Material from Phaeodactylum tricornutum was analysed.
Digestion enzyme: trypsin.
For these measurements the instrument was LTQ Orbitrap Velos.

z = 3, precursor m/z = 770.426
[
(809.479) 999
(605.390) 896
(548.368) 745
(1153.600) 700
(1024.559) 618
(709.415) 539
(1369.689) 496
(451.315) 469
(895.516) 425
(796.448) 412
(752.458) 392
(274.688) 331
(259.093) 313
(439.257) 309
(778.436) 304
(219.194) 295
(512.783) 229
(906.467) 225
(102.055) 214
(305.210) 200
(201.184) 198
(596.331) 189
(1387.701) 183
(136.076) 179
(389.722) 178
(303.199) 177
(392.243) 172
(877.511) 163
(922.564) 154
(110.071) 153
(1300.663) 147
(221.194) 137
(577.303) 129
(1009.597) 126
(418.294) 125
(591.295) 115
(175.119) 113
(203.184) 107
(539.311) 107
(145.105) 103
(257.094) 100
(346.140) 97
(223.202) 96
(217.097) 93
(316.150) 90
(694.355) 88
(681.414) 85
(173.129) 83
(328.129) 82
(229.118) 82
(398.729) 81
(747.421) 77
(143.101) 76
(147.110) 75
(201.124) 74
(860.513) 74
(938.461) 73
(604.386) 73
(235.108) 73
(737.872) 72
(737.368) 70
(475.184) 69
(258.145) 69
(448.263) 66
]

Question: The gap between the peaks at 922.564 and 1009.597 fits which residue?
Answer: A residue mass of 87.032, that of serine (S), matches the observed gap of 87.033.

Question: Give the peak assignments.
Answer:
y5 809.479
y3 605.390
y2 548.368
b8 1153.600
b7 1024.559
b4 709.415
b10-H2O 1369.689
y1 451.315
b6 895.516
b5 796.448
y4 752.458
y2 2+ 274.688
int EE 259.093
b5-H2O 778.436
immonium E 102.055
cleaved tag 305.210
b3 596.331
b10 1387.701
y3 2+ 303.199
b1 392.243
b6-H2O 877.511
y6 922.564
b9 1300.663
y7 1009.597
b2 539.311
int FS-H2O 217.097
int SVE 316.150
int IS-CO 173.129
int VE 229.118
int IS 201.124
int FS 235.108
int GIS 258.145

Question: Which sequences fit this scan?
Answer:
1. [iTRAQ8plex]-SFGISVEEFSIGFGPK[iTRAQ8plex]	99%

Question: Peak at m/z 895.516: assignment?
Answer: The annotation at m/z 895.516 is b6, which stands for the first 6 residues (SFGISV), charge 1+.

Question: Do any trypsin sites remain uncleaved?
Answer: No site was missed.

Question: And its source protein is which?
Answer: Peptidase M50 domain-containing protein (PTTT1_LOCUS22572, A0A8J9S511), residues 113 to 128.

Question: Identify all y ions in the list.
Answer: y1, y2, y3, y4, y5, y6 and y7.